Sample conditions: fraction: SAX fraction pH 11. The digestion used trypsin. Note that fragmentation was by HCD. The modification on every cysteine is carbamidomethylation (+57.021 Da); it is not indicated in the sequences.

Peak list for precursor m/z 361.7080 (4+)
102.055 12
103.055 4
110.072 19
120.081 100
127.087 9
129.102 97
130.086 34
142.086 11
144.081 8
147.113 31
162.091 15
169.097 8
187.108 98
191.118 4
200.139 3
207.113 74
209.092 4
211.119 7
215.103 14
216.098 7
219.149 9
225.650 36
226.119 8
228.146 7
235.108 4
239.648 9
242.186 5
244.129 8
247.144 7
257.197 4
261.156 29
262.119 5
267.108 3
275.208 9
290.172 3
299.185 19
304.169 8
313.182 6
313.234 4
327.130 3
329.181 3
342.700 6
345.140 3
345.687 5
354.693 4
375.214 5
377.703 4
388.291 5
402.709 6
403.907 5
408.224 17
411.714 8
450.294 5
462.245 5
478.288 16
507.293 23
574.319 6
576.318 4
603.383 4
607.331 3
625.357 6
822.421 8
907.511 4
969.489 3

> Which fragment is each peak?
147.11  y1
275.21  y2
388.29  y3
603.38  y5
403.91  y10^3
235.11  b2
462.25  b4
129.10  y1-H2O
130.09  y1-NH3
257.20  y2-H2O
207.11  a2
327.13  int. ETN-H2O
329.18  int. TNL
345.14  int. ETN
375.21  int. FAR
478.29  int. ARIH
102.06  imm. E
110.07  imm. H
120.08  imm. F

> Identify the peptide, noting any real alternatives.
SFARIHETNLKK, 0.99

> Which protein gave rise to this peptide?
Aconitate hydratase, mitochondrial (Aco2, Q99KI0), residues 690 to 701.